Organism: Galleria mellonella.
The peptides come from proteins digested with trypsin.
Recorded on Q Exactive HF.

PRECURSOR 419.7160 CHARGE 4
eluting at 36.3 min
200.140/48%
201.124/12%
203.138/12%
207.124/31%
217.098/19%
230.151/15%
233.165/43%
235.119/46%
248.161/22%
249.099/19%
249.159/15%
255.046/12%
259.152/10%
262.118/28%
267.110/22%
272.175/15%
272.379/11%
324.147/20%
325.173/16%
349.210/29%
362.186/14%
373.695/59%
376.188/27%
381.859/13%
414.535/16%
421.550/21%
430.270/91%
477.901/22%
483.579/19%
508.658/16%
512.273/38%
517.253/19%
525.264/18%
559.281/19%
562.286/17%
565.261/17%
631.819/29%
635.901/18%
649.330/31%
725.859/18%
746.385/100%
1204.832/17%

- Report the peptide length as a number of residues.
  Number of residues: 13.

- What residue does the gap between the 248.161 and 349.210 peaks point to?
  Gap 101.049: threonine (T), residue mass 101.048.

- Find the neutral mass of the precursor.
  1674.835 Da = 4 × (m/z − 1.00728).

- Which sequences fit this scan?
  1) NLWHEHLPHYTTK | 99%

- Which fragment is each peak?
  * 248.161 = y2 +TK
* 349.210 = y3 +T
* 512.273 = y4 +Y
* 649.330 = y5 +H
* 325.173 = y5++
* 746.385 = y6 +P
* 373.695 = y6++
* 631.819 = y10++
* 421.550 = y10+++
* 483.579 = y11+++ +W
* 230.151 = y2-H2O
* 200.140 = a2
* 559.281 = p+++
* 517.253 = int(HEHL)

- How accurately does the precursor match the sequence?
  The computed m/z is 419.7139; the error is therefore +4.9 ppm.

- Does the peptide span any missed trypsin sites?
  No, none.

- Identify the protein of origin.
  Acidic juvenile hormone-suppressible protein 1 (LOC113516266, A0ABM3N002), residues 438 to 450; the same sequence is also encoded elsewhere (other genes: 1).